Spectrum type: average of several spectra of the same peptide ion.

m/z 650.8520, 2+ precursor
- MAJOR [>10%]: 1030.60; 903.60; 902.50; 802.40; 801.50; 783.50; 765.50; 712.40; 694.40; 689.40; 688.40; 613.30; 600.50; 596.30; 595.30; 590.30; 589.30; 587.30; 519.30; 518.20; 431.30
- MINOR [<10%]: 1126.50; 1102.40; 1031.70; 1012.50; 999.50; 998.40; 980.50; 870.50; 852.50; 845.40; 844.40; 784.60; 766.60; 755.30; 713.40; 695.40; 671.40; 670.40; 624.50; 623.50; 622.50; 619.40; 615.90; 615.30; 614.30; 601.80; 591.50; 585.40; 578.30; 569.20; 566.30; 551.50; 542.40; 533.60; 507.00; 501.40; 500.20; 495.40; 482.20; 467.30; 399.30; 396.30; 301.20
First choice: AGAAQTIVASQQR 0.99
Chemical formula: C53H93N19O19
Calculated monoisotopic mass: 1299.6895 Da
Explained intensity: 78%
From protein: Molybdopterin-guanine dinucleotide biosynthesis adapter protein (mobB, P32125)
Location: 63-75
Residues whose order the peaks leave open: A1-G2
Peak assignments: 399.30 [b5], 431.30 [y3], 482.20 [b6-H2O], 500.20 [b6], 518.20 [y4], 519.30 [y4 isotope], 587.30 [y11++], 589.30 [y5], 590.30 [y5 isotope], 595.30 [b7-H2O], 613.30 [b7], 614.30 [b7 isotope], 670.40 [y6-H2O], 671.40 [y6-NH3], 688.40 [y6], 689.40 [y6 isotope], 694.40 [b8-H2O], 712.40 [b8], 713.40 [b8 isotope], 765.50 [b9-H2O], 766.60 [b9-H2O isotope], 783.50 [b9], 784.60 [b9 isotope], 801.50 [y7], 802.40 [y7 isotope], 852.50 [b10-H2O], 870.50 [b10], 902.50 [y8], 903.60 [y8 isotope], 980.50 [b11-H2O], 998.40 [b11], 999.50 [b11 isotope], 1012.50 [y9-H2O], 1030.60 [y9], 1031.70 [y9 isotope], 1126.50 [b12]

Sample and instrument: Sample source (organism): Escherichia coli. These are CID spectra. Fragment tolerance: 0.5 m/z.